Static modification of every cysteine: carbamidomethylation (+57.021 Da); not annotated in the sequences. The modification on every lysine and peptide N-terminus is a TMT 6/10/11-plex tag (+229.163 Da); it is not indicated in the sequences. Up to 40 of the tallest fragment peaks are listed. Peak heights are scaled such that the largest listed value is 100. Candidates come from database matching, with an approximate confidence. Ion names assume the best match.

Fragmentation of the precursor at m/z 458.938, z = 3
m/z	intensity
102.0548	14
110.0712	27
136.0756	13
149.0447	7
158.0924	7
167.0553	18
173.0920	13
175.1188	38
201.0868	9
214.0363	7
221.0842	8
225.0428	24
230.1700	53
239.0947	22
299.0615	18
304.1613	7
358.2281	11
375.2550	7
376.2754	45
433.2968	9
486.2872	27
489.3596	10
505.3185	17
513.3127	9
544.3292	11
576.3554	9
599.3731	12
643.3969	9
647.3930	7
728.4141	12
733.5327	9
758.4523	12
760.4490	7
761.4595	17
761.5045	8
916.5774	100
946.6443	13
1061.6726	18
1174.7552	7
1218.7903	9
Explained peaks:
376.2754  y1 +K
505.3185  y2 +E
576.3554  y3 +A
647.3930  y4 +A
358.2281  b1 +Q
486.2872  b2 +Q
599.3731  b3 +L
728.4141  b4 +E
102.0548  E immonium
230.1700  cleaved tag
Candidate peptides:
#1 QQLEAAEK [very strong]
PTMs: only the fixed ones
Elemental formula: C54[13C]8H105N13[15N]2O19
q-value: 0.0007
Source protein: CAP-Gly domain-containing linker protein 1 (CLIP1, P30622)
Location: 795-802
Taxon: Homo sapiens
Precursor neutral mass: 1373.792 Da

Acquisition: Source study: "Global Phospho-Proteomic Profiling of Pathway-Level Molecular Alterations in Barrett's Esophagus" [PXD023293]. organism=Homo sapiens. Sample details: material: esophageal biopsy; multiplexed: Barrett's esophagus, paired adjacent normal and non-Barrett's control biopsies. The sample was digested using trypsin. The instrument in this experiment was Q Exactive HF-X. Multiply charged fragments may be listed at their singly charged m/z, since the data were charge-deconvoluted.